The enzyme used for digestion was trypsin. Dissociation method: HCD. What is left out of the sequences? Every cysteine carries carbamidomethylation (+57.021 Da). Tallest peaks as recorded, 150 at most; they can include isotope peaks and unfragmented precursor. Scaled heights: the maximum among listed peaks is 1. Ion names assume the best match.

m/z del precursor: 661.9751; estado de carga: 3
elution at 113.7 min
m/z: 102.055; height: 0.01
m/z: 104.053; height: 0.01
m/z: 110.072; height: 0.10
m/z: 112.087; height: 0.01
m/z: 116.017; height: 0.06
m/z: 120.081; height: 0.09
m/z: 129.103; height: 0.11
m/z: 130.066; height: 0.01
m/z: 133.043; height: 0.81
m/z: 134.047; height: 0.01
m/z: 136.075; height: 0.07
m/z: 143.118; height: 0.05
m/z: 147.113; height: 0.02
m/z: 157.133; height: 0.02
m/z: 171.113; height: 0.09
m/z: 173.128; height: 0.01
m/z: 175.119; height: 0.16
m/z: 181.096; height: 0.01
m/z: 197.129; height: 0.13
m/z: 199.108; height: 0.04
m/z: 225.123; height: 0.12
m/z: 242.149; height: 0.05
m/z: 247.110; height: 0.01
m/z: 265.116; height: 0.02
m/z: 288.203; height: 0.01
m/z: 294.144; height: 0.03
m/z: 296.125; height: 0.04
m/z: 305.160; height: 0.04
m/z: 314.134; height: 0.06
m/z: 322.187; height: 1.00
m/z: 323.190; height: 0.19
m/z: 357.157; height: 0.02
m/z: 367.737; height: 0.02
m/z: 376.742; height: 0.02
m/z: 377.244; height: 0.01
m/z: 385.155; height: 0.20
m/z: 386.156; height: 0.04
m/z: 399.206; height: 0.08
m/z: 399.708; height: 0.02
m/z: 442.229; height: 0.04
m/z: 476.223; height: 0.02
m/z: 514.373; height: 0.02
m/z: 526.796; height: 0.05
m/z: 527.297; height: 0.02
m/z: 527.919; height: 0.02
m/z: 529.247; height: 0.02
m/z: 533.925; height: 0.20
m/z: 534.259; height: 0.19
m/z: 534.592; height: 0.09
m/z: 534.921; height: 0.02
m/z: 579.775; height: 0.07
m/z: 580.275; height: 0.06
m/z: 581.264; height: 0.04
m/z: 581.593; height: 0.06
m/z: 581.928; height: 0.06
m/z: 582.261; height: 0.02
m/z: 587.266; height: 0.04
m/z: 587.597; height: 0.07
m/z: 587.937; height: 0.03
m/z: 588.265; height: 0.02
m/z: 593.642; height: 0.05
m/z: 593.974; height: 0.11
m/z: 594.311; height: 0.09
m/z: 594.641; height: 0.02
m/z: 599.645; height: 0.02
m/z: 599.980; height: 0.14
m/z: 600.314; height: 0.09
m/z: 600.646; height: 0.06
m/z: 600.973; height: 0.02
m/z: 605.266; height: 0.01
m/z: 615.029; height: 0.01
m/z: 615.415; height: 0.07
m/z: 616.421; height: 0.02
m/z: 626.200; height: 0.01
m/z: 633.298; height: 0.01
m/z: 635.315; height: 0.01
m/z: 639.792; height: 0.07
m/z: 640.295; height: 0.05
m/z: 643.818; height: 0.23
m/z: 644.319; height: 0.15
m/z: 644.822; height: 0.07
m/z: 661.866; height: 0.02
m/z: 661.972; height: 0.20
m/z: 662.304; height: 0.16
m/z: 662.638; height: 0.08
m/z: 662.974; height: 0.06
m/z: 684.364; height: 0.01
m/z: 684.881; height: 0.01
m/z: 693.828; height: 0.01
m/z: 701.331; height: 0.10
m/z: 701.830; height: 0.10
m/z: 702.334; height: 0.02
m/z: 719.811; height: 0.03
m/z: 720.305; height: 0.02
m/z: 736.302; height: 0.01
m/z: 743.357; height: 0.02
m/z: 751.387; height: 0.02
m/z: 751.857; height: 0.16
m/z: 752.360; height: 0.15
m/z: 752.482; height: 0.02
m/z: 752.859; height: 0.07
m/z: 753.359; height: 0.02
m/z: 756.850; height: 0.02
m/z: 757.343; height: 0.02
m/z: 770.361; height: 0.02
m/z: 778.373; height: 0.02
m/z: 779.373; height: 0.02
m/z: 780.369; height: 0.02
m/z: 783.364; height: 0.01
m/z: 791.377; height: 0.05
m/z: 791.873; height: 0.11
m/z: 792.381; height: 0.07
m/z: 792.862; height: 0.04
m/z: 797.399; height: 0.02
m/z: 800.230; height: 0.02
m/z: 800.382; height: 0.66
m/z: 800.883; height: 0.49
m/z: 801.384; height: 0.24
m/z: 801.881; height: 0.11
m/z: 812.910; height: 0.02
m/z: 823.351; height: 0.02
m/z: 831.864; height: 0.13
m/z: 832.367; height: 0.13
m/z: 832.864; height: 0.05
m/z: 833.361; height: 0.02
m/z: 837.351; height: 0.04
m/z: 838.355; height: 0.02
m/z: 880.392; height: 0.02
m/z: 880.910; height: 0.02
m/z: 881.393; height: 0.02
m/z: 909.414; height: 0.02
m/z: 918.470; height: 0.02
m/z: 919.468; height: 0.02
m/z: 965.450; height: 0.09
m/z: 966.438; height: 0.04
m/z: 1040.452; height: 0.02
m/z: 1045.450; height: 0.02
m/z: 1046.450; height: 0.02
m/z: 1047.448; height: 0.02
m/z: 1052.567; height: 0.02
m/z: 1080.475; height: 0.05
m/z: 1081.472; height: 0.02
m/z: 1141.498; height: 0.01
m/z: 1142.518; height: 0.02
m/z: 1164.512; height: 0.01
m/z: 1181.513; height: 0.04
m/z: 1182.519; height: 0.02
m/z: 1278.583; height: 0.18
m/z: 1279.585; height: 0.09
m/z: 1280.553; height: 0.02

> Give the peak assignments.
102.055 [imm. E] | 104.053 [imm. M] | 112.087 [imm. R-17] | 120.081 [imm. F] | 133.043 [imm. C(cam)] | 134.047 [imm. C(cam) iso1] | 171.113 [int(PT-28)] | 175.119 [y1] | 181.096 [int(PT-18)] | 197.129 [a2] | 199.108 [int(PT)] | 225.123 [b2] | 296.125 [int(PTD-18)] | 305.160 [y2-17] | 314.134 [int(PTD)] | 322.187 [y2] | 323.190 [y2 iso1] | 357.157 [a3] | 385.155 [b3] | 386.156 [b3 iso1] | 399.206 [y6^2] | 399.708 [y6^2 iso1] | 442.229 [int(PTDK)] | 476.223 [int(FGRD)] | 529.247 [y8^2] | 533.925 [y13^3] | 534.259 [y13^3 iso1] | 534.592 [y13^3 iso2] | 579.775 [y9^2] | 580.275 [y9^2 iso1] | 587.266 [y14^3] | 587.597 [y14^3 iso1] | 587.937 [y14^3 iso2] | 643.818 [y10^2] | 644.319 [y10^2 iso1] | 644.822 [y10^2 iso2] | 661.972 [precursor^3] | 662.304 [precursor^3 iso1] | 662.638 [precursor^3 iso2] | 662.974 [precursor^3 iso3] | 701.331 [y11^2] | 701.830 [y11^2 iso1] | 702.334 [y11^2 iso2] | 751.857 [y12^2] | 752.360 [y12^2 iso1] | 752.859 [y12^2 iso2] | 753.359 [y12^2 iso3] | 791.377 [y13-18^2] | 791.873 [y13-17^2] | 792.381 [y13-17^2 iso1] | 797.399 [y6] | 800.382 [y13^2] | 800.883 [y13^2 iso1] | 801.384 [y13^2 iso2] | 801.881 [y13^2 iso3] | 823.351 [b14-17^2] | 831.864 [b14^2] | 832.367 [b14^2 iso1] | 832.864 [b14^2 iso2] | 833.361 [b14^2 iso3] | 880.392 [y14^2] | 909.414 [b8-18] | 1040.452 [b9-18]

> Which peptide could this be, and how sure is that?
[-17.0265]-QLCPTDKTMEFGRDFR [high, 99%]